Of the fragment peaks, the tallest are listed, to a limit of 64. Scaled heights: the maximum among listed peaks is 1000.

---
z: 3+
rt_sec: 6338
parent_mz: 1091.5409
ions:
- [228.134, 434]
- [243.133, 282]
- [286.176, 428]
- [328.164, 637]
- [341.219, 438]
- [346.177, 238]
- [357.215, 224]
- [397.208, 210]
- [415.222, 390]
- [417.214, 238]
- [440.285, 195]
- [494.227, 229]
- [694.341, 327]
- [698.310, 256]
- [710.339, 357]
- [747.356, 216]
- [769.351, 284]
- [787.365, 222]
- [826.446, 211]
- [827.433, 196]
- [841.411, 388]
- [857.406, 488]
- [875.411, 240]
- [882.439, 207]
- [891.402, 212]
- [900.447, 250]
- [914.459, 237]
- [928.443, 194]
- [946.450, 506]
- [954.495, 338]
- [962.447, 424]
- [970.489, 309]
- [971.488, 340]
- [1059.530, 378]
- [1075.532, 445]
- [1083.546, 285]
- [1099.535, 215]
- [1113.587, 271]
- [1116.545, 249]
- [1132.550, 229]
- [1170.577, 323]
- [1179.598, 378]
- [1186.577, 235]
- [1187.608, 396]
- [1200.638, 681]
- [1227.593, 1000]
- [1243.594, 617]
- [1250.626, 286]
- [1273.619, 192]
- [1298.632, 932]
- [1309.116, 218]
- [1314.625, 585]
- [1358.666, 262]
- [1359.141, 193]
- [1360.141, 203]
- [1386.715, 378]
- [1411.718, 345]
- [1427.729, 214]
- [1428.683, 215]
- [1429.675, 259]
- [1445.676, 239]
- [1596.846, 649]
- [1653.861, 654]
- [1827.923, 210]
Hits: {"TAIAMGM[Oxidation]AQALGPDTPFTAIAGSEIFSLEMSK": "low", "TAIAM[Oxidation]GMAQALGPDTPFTAIAGSEIFSLEMSK": "very low"}
The site of the modification is ambiguous.
Protein match: RuvB-like 2 (Ruvbl2, Q9WTM5); Taxon: Mus musculus; Neutral mass: 3271.601 Da
Assigned peaks, assuming the first: {"494.227": "y4", "694.341": "y6 +SL", "841.411": "y7 +F", "954.495": "y8 +I", "1083.546": "y9 +E", "1170.577": "y10 +S", "1227.593": "y11 +G", "1298.632": "y12 +A", "1411.718": "y13 +I", "1827.923": "y17", "914.459": "y17^2+", "1099.535": "y21^2+", "286.176": "b3 +TAI", "357.215": "b4 +A", "891.402": "b9", "962.447": "b10 +A", "1075.532": "b11 +L", "1132.550": "b12 +G", "1445.676": "b15 +PDT", "328.164": "internal TPF-18", "346.177": "internal TPF", "417.214": "internal PFTA"}

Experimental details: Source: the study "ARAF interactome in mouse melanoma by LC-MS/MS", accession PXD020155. The sample was prepared from Mus musculus. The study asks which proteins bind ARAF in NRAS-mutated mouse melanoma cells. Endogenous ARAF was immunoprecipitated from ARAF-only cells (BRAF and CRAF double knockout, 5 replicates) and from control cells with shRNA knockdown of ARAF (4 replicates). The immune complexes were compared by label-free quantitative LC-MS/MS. Sample conditions: strain: NRAS-mutated mouse melanoma cells; material: cultured melanoma cells; medium: HAM F-12 with 10% fetal bovine serum; extract: anti-ARAF immunoprecipitation, on-bead tryptic digest. Proteolysis was carried out with trypsin. The measurements used Q Exactive HF-X as the mass spectrometer and HCD for fragmentation.